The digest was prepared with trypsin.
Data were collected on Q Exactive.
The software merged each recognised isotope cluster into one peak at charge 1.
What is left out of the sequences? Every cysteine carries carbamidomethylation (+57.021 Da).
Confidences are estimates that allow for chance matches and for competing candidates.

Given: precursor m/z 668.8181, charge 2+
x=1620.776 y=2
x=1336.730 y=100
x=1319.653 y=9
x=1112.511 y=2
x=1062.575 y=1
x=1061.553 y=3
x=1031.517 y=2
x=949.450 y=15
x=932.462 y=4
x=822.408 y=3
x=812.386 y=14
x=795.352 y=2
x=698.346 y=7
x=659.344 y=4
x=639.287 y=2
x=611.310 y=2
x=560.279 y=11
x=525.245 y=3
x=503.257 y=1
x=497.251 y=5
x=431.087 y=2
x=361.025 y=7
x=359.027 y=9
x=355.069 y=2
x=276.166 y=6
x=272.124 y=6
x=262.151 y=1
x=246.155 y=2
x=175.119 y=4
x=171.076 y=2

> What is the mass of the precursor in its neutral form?
1335.622 Da [(m/z − 1.00728) × 2].

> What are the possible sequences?
[Gln->pyro-Glu]-QLYHNSSVYSR
Estimated probability: 0.99

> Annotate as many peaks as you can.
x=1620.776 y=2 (?)
x=1336.730 y=100 (?)
x=1319.653 y=9 (?)
x=1112.511 y=2 (y9)
x=1062.575 y=1 (?)
x=1061.553 y=3 (?)
x=1031.517 y=2 (?)
x=949.450 y=15 (y8)
x=932.462 y=4 (?)
x=822.408 y=3 (?)
x=812.386 y=14 (y7)
x=795.352 y=2 (?)
x=698.346 y=7 (y6)
x=659.344 y=4 (?)
x=639.287 y=2 (b5)
x=611.310 y=2 (y5)
x=560.279 y=11 (?)
x=525.245 y=3 (b4)
x=503.257 y=1 (?)
x=497.251 y=5 (a4)
x=431.087 y=2 (?)
x=361.025 y=7 (?)
x=359.027 y=9 (?)
x=355.069 y=2 (?)
x=276.166 y=6 (?)
x=272.124 y=6 (?)
x=262.151 y=1 (y2)
x=246.155 y=2 (?)
x=175.119 y=4 (y1)
x=171.076 y=2 (?)

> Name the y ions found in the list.
y1, y2, y5, y6, y7, y8 and y9.

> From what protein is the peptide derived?
DNA-directed RNA polymerases I and III subunit RPAC1 (rpac-40, Q9UAY9), residues 181 to 191.

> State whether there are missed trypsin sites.
No.

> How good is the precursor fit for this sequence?
+0.7 ppm, based on a calculated m/z of 668.8177.